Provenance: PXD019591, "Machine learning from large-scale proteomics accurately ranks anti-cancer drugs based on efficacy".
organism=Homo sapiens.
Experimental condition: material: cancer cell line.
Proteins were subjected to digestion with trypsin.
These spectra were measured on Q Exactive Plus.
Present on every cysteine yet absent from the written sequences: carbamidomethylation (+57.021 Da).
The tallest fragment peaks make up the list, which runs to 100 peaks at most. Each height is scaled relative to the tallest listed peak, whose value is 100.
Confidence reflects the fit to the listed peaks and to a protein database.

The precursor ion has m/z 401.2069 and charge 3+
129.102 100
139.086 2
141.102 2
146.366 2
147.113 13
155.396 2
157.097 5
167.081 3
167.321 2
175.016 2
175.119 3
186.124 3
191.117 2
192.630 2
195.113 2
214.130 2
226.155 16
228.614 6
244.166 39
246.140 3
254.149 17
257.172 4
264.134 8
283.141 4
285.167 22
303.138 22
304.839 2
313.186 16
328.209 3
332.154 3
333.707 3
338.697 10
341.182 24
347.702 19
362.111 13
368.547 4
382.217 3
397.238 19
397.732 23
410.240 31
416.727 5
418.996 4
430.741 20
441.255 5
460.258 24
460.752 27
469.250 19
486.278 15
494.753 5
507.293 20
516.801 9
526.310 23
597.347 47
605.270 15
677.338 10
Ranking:
1. AGRPSKPPS(ph)PK, 0.99
Elemental formula: C49H85N16O17P; Cleavages seen: 7 of 10; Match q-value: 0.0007; Protein match: TBC1 domain family member 14 (TBC1D14, Q9P2M4); Order taken from the database: A1-R3, P8-S9
What each peak is: 129.102 -> y1-H2O | 147.113 -> y1 | 157.097 -> y3-H3PO4 2+ | 195.113 -> int(PP) | 214.130 -> int(GR) | 226.155 -> y2-H2O | 244.166 -> y2 | 254.149 -> y5-H3PO4 2+ | 257.172 -> a3 | 285.167 -> b3 | 303.138 -> y5 2+ | 313.186 -> y3-H3PO4 | 338.697 -> b7-H2O 2+ | 347.702 -> b7 2+ | 362.111 -> int(PPS(ph)) | 368.547 -> precursor-H3PO4 3+ | 382.217 -> b4 | 410.240 -> y4-H3PO4 | 430.741 -> b9-H3PO4 2+ | 441.255 -> a5 | 469.250 -> b5 | 507.293 -> y5-H3PO4 | 516.801 -> y10-H3PO4 2+ | 597.347 -> b6 | 605.270 -> y5